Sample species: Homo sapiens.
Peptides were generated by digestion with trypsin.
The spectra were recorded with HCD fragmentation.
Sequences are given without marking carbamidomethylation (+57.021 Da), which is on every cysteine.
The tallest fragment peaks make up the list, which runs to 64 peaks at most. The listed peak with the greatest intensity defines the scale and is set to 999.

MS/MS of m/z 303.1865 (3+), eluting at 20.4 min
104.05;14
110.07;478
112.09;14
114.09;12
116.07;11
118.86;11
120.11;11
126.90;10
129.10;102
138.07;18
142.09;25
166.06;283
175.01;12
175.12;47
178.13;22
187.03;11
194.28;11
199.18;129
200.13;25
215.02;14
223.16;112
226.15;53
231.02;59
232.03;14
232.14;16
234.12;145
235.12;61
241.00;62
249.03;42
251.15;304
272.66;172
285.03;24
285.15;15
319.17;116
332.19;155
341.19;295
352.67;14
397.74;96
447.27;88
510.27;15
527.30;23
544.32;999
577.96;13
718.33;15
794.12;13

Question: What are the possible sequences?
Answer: LIHPKSGR - 99%

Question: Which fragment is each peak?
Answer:
110.07 imm(H)
112.09 imm(R-NH3)
175.12 y1
199.18 a2
223.16 internal IH-CO
226.15 internal PK
232.14 y2
235.12 internal HP
251.15 internal IH
272.66 y5^2
319.17 y3
332.19 y6-H2O^2
341.19 y6^2
397.74 y7^2
447.27 y4
527.30 y5-NH3
544.32 y5

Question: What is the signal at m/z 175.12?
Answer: m/z 175.12 is labelled y1, which refers to the last residue (R), charge 1+.

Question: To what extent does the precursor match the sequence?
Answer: Calculated m/z: 303.1873; error: -2.5 ppm.

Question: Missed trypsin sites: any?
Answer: 1 found, after K5.